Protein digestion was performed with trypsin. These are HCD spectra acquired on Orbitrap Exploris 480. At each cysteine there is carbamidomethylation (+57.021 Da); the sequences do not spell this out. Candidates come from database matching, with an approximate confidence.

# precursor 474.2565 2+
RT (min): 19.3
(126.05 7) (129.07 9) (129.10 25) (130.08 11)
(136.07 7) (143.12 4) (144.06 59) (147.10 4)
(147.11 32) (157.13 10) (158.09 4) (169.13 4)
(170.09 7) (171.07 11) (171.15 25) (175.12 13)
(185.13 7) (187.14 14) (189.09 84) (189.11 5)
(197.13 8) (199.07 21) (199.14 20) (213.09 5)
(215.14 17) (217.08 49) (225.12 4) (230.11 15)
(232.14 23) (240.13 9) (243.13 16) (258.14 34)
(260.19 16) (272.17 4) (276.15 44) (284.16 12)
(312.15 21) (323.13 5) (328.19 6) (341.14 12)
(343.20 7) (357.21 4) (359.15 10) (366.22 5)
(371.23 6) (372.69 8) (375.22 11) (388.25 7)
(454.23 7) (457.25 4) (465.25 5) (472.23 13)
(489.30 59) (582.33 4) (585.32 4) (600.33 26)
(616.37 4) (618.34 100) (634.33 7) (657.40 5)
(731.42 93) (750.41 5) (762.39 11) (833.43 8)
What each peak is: 147.11 y1 +K, 260.19 y2 +I, 388.25 y3 +Q, 489.30 y4 +T, 618.34 y5 +E, 731.42 y6 +L, 366.22 y6++, 217.08 b2 +DT, 129.10 y1-H2O, 130.08 y1-NH3, 371.23 y3-NH3, 600.33 y5-H2O, 357.21 y6-H2O++, 199.07 b2-H2O, 312.15 b3-H2O, 189.09 a2, 465.25 prec-H2O++, 187.14 internal TL-CO, 197.13 internal TL-H2O, 215.14 internal TL, 225.12 internal LE-H2O, 230.11 internal TQ, 243.13 internal LE, 341.14 internal ETQ-H2O, 343.20 internal TQI, 359.15 internal ETQ, 472.23 internal LETQ
Shortlist:
#1 DTLETQIK | secure
Modifications: none; Elemental formula: C40H70N10O16; Share of listed intensity explained: 62%; Measured neutral mass: 946.498 Da; Order not shown by the fragments: D1-T2